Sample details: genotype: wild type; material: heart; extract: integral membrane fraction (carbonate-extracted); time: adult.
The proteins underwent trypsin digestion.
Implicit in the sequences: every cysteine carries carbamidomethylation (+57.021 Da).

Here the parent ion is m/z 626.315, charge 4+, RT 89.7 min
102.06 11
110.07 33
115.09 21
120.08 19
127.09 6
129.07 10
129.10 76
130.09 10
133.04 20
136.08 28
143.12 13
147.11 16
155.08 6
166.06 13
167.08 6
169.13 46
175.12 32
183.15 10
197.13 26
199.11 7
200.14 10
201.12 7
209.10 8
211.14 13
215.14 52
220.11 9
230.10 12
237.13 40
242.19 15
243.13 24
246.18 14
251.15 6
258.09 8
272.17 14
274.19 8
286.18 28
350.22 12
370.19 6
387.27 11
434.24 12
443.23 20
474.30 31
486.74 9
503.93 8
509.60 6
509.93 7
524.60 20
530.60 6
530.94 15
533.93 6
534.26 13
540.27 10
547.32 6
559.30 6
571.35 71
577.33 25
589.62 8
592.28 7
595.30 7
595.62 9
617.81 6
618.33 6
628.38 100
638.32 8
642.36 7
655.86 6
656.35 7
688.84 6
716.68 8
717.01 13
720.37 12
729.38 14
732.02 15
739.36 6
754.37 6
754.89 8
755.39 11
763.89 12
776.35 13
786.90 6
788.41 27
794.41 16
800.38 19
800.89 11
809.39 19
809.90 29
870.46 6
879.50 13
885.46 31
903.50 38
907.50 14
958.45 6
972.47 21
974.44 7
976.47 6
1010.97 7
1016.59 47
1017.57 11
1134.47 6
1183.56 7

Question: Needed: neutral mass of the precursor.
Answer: Using (m/z − 1.00728) × 4, the mass is 2501.231 Da.

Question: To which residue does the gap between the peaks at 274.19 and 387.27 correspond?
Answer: They sit 113.08 apart, and that matches leucine or isoleucine (L/I) (residue mass 113.08).

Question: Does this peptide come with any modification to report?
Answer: The answer is no.

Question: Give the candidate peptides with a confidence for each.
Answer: EILKWEALHAHECPCGPSLVR
Confidence: high, 99%

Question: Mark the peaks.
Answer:
102.06: a1+
110.07: imm H
133.04: imm C(cam)
175.12: y1+
215.14: a2+
243.13: b2+
274.19: y2+
286.18: y5++
387.27: y3+
443.23: y8++
474.30: y4+
571.35: y5+
628.38: y6+
720.37: b12-H2O++
729.38: b12++
788.41: y7+
809.39: b13++
809.90: b13++ M+1
885.46: y8+